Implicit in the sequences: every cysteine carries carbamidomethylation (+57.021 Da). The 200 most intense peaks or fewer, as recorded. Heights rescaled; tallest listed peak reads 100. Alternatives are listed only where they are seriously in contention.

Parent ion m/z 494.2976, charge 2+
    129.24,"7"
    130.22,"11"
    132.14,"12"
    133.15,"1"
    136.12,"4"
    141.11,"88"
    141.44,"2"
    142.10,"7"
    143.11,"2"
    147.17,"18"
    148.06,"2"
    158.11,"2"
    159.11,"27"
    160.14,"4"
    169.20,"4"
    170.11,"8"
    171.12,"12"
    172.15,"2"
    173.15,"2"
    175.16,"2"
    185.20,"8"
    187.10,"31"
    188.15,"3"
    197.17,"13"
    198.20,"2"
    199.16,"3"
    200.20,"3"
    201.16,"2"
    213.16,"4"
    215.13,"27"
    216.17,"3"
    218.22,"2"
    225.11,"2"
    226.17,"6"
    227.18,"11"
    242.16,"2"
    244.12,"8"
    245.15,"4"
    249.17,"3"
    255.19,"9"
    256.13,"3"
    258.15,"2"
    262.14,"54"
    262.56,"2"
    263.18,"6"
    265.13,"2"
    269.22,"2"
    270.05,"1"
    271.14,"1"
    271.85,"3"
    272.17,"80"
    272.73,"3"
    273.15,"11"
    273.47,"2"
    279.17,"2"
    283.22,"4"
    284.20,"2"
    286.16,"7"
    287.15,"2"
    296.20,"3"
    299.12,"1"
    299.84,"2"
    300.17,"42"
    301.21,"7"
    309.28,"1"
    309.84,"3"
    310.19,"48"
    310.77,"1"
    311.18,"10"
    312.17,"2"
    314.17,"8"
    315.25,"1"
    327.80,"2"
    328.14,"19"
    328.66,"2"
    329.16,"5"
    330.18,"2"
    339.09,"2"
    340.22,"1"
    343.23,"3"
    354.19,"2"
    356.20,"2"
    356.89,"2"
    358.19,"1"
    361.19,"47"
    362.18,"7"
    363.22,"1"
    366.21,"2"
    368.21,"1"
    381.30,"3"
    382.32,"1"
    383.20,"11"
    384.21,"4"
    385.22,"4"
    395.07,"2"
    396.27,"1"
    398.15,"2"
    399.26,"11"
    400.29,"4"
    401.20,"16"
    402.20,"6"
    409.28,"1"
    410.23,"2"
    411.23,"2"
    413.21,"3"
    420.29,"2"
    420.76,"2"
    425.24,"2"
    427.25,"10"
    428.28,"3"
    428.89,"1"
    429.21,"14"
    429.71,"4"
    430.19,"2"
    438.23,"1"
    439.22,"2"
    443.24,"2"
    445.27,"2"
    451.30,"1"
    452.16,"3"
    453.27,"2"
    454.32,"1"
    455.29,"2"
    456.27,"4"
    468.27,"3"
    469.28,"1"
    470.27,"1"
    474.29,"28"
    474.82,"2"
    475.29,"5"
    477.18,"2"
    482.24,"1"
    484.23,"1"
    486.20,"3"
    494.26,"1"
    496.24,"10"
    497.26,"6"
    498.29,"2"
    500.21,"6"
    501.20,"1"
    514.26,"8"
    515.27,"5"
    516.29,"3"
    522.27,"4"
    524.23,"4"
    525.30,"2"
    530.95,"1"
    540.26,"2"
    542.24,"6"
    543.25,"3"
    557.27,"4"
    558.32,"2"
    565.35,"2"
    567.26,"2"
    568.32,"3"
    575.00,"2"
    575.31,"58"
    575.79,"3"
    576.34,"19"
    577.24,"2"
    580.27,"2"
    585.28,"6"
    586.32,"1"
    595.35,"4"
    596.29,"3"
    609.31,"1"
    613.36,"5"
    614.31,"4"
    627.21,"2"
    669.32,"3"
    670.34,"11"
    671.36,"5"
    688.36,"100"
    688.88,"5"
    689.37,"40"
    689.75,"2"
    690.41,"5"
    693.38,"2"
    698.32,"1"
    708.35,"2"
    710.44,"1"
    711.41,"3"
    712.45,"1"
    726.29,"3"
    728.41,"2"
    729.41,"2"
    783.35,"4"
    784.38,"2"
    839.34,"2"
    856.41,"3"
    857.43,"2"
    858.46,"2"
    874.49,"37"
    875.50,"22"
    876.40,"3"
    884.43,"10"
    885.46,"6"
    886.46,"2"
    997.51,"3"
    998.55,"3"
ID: IWLTLVDK, probability 99%
Elemental formula: C48H78N10O12
Monoisotopic mass: 986.5801 Da
Explained intensity: 39%
Backbone bonds with an ion: 7 of 7
From protein: Methyltransferase FkbM family (Tery_1251, Q116H8)
Location: 179-186
Organism: Trichodesmium erythraeum
Measured neutral mass: 986.581 Da
Residues the ladder does not order: none
Assignments: 688.36: y6 | 272.17: a2 | 575.31: y5 | 262.14: y2 | 361.19: y3 | 300.17: b2 | 874.49: y7 | 474.29: y4 | 159.11: Imm-W | 875.50: y7 isotope | 147.17: y1 | 670.34: y6-H2O | 514.26: b4 | 244.12: y2-H2O | 362.18: y3 isotope | 557.27: y5-H2O | 456.27: y4-H2O | 413.21: b3 | 343.23: y3-H2O

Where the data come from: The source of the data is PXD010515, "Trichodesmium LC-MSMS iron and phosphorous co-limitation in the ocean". The sample originates from Trichodesmium erythraeum IMS101. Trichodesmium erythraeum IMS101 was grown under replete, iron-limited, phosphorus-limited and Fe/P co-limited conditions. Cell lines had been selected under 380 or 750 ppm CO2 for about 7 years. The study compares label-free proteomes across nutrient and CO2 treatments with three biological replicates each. Sample conditions: strain: IMS101. The digestion used trypsin. Instrument = Orbitrap Fusion. Expect fragment mass errors of up to 0.5 m/z.